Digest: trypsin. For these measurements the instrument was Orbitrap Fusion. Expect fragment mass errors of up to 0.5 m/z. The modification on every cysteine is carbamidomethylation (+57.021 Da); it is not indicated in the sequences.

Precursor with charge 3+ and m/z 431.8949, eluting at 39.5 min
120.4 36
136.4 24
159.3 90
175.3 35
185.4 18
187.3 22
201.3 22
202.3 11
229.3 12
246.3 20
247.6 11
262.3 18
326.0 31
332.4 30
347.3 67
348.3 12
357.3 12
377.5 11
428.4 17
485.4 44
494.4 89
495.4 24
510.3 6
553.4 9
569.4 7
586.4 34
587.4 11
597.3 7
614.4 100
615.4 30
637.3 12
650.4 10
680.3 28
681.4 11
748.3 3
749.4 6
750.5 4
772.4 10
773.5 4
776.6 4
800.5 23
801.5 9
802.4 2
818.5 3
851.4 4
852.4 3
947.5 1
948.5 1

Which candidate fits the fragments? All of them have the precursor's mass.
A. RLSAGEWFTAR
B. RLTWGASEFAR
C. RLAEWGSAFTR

Choose A, RLSAGEWFTAR. The number of matched b and y ions is 13 for A, 6 for B and 6 for C.

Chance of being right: 99%
Peaks accounted for:
m/z 120.4: imm. F
m/z 159.3: imm. W
m/z 175.3: y1
m/z 229.3: y2-NH3
m/z 246.3: y2
m/z 347.3: y3
m/z 357.3: b3
m/z 428.4: b4
m/z 485.4: b5
m/z 494.4: y4
m/z 495.4: y4 M+1
m/z 569.4: y10++
m/z 597.3: b6-NH3
m/z 614.4: b6
m/z 615.4: b6 M+1
m/z 680.3: y5
m/z 681.4: y5 M+1
m/z 800.5: b7
m/z 801.5: b7 M+1
m/z 947.5: b8